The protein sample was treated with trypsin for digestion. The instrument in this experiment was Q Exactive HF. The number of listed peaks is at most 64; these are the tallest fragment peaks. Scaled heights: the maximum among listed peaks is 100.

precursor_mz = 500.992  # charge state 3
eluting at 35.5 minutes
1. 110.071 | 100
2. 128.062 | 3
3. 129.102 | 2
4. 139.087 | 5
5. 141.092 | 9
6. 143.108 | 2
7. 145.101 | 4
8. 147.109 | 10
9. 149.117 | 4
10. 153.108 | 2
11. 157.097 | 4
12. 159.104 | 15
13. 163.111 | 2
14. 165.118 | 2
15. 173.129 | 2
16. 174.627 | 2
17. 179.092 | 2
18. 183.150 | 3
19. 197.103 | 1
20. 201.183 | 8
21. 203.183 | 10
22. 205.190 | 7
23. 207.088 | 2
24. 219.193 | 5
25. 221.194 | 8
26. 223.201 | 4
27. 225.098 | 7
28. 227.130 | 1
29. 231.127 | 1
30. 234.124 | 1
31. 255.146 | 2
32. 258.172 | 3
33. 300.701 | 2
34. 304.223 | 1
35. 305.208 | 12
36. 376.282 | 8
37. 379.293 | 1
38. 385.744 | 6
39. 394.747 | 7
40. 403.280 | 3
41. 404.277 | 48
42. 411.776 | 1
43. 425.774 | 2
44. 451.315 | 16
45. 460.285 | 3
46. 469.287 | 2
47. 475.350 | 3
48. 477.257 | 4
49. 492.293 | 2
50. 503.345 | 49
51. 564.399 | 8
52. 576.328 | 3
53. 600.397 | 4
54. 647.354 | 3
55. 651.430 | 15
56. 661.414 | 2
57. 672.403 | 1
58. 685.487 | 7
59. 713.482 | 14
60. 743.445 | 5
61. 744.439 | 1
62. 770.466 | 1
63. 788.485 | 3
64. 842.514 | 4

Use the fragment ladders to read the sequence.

Precursor m/z 500.992, charge 3+, neutral mass 1499.954 Da.

The y series goes from the C-terminus, and its starting value is water plus a proton (19.018):
y1 451.315: +432.297 = K(+304.21)
y2 564.399: +113.084 = L/I
y3 651.430: +87.031 = S
y4 788.485: +137.055 = H
Last y ion to MH+: 712.48 = an unassigned stretch

Beginning at a proton (1.007), read the b ions from the N-terminus:
b1 404.277: +403.270 = V with the terminal +304.21
b2 503.345: +99.068 = V
b3 600.397: +97.052 = P
b4 713.482: +113.085 = L/I

The matched peptide is [+304.2054]-VVPLHSLK[+304.2054], calculated mass 1499.965 Da. The masses do not tell L from I, so that choice is not read from the ladders.

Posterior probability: 0.99
Annotation: 110.07 Imm-H | 197.10 int HS-28 | 207.09 int HS-18 | 225.10 int HS | 305.21 whole tag | 376.28 a1 | 385.74 y4-18^2+ | 394.75 y4^2+ | 404.28 b1 | 425.77 b5^2+ | 451.32 y1 | 460.29 b6-18^2+ | 469.29 b6^2+ | 475.35 a2 | 503.35 b2 | 564.40 y2 | 600.40 b3 | 651.43 y3 | 685.49 a4 | 713.48 b4 | 788.49 y4